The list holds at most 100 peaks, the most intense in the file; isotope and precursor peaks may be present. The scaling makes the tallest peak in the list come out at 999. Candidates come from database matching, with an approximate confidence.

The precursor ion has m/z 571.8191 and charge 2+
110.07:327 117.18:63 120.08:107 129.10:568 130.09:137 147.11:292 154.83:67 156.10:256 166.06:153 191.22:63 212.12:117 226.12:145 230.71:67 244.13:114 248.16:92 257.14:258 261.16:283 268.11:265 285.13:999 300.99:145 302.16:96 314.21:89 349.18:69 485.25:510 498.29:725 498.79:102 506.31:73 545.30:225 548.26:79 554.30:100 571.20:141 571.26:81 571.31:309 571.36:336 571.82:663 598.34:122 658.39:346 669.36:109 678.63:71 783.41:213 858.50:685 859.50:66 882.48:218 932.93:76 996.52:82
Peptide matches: {"FHK[+72.0211]IANVNK": "good, 90%"}
PTMs: lactylation on K3; Chemical formula: C52H83N15O14; Precursor error: -0.7 ppm; Cleavages seen: 8 of 8; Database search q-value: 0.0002; Observed mass: 1141.624 Da; Residues the ladder does not order: none
Fragment assignments:
immonium H	110.07
immonium F	120.08
y1-H2O	129.10
y1-NH3	130.09
y1	147.11
y2-NH3	244.13
a2	257.14
y2	261.16
b2	285.13
K[+72.0211]I internal	314.21
b3	485.25
y8^2	498.29
y8^2 M+1	498.79
y5	545.30
p^2	571.82
b4	598.34
y6	658.39
b5	669.36
b6	783.41
y7	858.50
y7 M+1	859.50
b7	882.48
b8	996.52

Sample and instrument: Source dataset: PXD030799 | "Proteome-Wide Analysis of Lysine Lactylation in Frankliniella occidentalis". Source species: Frankliniella sp. BIOUG14947-G11. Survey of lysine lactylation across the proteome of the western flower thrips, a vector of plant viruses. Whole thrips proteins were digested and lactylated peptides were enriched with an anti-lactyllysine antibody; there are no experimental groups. Sample conditions: material: whole insect; extract: anti-lactyllysine immunoaffinity enrichment. Proteolysis: trypsin. The instrument in this experiment was Q Exactive HF; ions were fragmented by HCD.